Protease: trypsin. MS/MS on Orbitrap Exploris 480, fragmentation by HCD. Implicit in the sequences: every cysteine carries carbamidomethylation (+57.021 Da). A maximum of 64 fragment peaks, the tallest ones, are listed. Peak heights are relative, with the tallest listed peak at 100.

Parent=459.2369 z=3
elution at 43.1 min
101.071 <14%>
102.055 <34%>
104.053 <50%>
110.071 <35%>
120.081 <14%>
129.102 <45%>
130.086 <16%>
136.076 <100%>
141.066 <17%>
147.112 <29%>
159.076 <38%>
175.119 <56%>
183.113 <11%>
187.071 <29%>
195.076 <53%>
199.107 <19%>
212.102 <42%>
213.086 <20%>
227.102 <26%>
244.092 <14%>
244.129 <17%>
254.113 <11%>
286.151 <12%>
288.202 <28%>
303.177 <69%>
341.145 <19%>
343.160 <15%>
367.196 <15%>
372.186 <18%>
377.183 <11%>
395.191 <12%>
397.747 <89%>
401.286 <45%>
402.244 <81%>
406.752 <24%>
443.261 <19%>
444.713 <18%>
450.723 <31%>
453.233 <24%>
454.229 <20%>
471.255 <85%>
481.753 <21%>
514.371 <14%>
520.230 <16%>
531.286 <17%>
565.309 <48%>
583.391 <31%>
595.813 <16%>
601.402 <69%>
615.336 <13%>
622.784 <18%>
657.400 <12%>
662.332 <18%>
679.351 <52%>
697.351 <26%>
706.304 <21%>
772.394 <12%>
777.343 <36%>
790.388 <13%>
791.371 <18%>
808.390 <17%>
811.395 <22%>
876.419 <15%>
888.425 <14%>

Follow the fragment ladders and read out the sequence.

The precursor has m/z 459.2369 and charge 3+, which gives a neutral mass of 1374.689 Da.

The y series is read from the C-terminus and starts from water plus a proton (19.018):
y1 175.119: +156.101 = R
y2 303.177: +128.058 = Q
y3 402.244: +99.067 = V
y4 565.309: +163.065 = Y
y5 679.351: +114.042 = N
y6 808.390: +129.039 = E
From the last y ion to the whole peptide (MH+): 567.31 = a gap, left open

b series read N-terminus first; origin at a proton (1.007):
b2 244.129: +243.122 = tentatively D + K, or R + S, order unknown
b3 372.186: +128.057 = Q
b4 471.255: +99.069 = V
b6 697.351: +226.096 = tentatively E + P, order unknown
b7 811.395: +114.044 = N

Given the precursor mass, the b ion at 471.255 and the y ion at 808.390 break bonds that are 97.06 apart: P

The steps fix [gap 243.122]QVPENYVQR, where a mass stands for residues that they leave open.

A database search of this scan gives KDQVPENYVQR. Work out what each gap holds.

- KD: calculated 243.122, observed 243.122
Total: 1374.689 Da calculated, 1374.689 Da from the precursor.

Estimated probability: 99%
Peak labels: y1 = 175.119, y2 = 303.177, y3 = 402.244, y4 = 565.309, y5 = 679.351, y6 = 808.390, b2 = 244.129, b3 = 372.186, b4 = 471.255, b6 = 697.351, b7 = 811.395, y2-NH3 = 286.151, y6-H2O = 790.388, y6-NH3 = 791.371, y7-NH3 = 888.425, y7-NH3++ = 444.713, b2-NH3 = 227.102, b4-NH3 = 454.229, a4 = 443.261, int DQ = 244.092, int PEN = 341.145, int DQV = 343.160, int NYV = 377.183, imm Q = 101.071, imm E = 102.055, imm Y = 136.076
Likely co-fragmented peptide: MGSSHVAWCANR (3+), giving y4 = 520.230, y5 = 706.304, y6 = 777.343, y7 = 876.419